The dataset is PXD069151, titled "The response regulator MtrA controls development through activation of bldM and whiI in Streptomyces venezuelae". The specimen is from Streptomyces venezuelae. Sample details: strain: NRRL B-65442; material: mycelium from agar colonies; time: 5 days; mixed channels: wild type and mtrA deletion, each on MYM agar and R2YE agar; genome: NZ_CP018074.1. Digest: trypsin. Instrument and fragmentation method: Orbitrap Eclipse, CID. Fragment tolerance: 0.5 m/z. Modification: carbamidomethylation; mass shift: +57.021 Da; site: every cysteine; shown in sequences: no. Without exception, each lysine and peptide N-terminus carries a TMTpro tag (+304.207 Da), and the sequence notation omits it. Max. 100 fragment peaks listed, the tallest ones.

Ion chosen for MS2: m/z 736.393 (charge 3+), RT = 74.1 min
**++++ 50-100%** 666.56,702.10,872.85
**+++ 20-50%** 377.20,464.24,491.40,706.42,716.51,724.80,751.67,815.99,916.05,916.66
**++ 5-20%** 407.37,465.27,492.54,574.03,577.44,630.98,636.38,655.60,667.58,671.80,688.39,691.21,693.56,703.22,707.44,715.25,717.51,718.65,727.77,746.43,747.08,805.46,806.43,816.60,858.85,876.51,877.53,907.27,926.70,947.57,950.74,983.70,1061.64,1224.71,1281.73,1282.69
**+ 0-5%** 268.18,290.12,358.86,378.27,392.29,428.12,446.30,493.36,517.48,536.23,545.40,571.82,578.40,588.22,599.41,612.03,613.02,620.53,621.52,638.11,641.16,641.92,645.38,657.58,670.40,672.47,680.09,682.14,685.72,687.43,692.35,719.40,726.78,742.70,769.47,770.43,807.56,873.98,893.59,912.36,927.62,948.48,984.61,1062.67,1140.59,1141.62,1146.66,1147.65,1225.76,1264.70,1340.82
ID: SVPGAPLGYNAAVELSSDR
Confidence: 0.99
PTMs: only the fixed ones
Elemental formula: C90[13C]7H156N24[15N]2O32
Intensity explained: 70%
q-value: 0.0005
Organism: Streptomyces venezuelae
Matched peaks:
y(2)+	290.12
y(3)+	377.20
y(3)+ 13C	378.27
b(1)+	392.29
b(6)++	407.37
y(4)-H2O+	446.30
y(4)+	464.24
b(2)+	491.40
b(9)++	574.03
y(5)+	577.44
y(5)+ 13C	578.40
y(11)++	613.02
b(4)+	645.38
b(11)++	666.56
y(6)-H2O+	688.39
b(12)++	702.10
y(6)+	706.42
y(6)+ 13C	707.44
b(5)+	716.51
b(5)+ 13C	717.51
y(14)++	746.43
b(13)++	751.67
y(7)+	805.46
y(7)+ 13C	806.43
b(14)++	815.99
y(17)++	858.85
b(15)++	872.85
y(8)+	876.51
y(8)+ 13C	877.53
b(16)++	916.05
b(7)+	926.70
b(7)+ 13C	927.62
y(9)+	947.57
y(9)+ 13C	948.48
b(17)-H2O++	950.74
b(8)+	983.70
b(8)+ 13C	984.61
y(10)+	1061.64
y(10)+ 13C	1062.67
b(9)+	1146.66
b(9)+ 13C	1147.65
y(11)+	1224.71
y(11)+ 13C	1225.76
y(12)+	1281.73
y(12)+ 13C	1282.69